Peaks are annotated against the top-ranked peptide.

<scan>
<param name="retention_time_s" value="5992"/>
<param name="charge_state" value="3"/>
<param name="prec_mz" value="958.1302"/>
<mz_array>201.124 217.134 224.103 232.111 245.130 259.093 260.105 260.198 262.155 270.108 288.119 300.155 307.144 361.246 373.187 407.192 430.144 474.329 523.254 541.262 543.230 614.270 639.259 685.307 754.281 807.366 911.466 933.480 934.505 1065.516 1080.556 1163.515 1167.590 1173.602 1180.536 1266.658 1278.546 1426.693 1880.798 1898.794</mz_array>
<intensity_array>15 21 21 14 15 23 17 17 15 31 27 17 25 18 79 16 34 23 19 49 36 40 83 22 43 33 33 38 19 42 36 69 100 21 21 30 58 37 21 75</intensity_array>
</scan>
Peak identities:
260.198 y2 +IK
361.246 y3 +T
474.329 y4 +L
933.480 y8
1080.556 y9 +F
1167.590 y10 +S
1266.658 y11 +V
1426.693 y12 +C[Carbamidomethyl]
288.119 b3 +ESA
807.366 b7
270.108 b3-H2O
300.155 int VAE
373.187 int PFQ
541.262 int PGSVAE
Call: ESAFPFQPGSVAEVC[Carbamidomethyl]VSFNETDLTIK
Reliability: 0.90
Other candidates: none in contention
Elemental formula: C128H194N30O43S; Explained intensity: 40%; Cleavages seen: 10 of 25; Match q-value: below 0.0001; Order not fixed by the main ion series: E1-A3, F4-Q7, P8-V14, N19-D22, I25-K26

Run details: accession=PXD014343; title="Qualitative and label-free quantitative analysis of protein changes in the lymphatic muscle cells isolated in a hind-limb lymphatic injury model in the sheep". Sampled organism(s): Ovis aries. Conditions of this sample: material: primary lymphatic muscle cells (cultured); medium: DMEM high glucose with 10% fetal bovine serum; pooling: cells pooled from three sheep by leg of origin. The protein sample was treated with trypsin for digestion. Tandem mass spectra were obtained on Q Exactive.